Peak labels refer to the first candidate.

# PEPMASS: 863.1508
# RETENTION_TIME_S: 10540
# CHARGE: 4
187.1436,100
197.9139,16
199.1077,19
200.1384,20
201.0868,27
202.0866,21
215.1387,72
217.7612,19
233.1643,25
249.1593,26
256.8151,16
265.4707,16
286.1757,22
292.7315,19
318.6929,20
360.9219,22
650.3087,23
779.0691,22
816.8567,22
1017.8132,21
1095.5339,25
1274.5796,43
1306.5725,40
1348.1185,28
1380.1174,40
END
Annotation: 187.1436 a2+, 215.1387 b2+, 286.1757 b3+, 1274.5796 y22-CH4SO++, 1306.5725 y22++, 1348.1185 y23-CH4SO++, 1380.1174 y23++
Top hit: TLAEYLFDDEDALIRIDMSEYM[+15.9949]EAHTVSR, 35%; or TLAEYLFDDEDALIRIDM[+15.9949]SEYMEAHTVSR, 25%
Too few site-determining ions to place the modification firmly.
Observed mass: 3448.574 Da

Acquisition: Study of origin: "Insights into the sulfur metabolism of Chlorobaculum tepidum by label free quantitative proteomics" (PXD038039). Species sampled: Chlorobaculum tepidum TLS. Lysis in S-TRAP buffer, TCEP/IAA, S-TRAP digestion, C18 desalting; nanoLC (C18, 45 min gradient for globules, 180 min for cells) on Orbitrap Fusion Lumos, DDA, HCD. Recorded for this sample: material: whole cell lysate; time: 40 hours post incubation. The enzyme used for digestion was trypsin. The fragmentation method was HCD.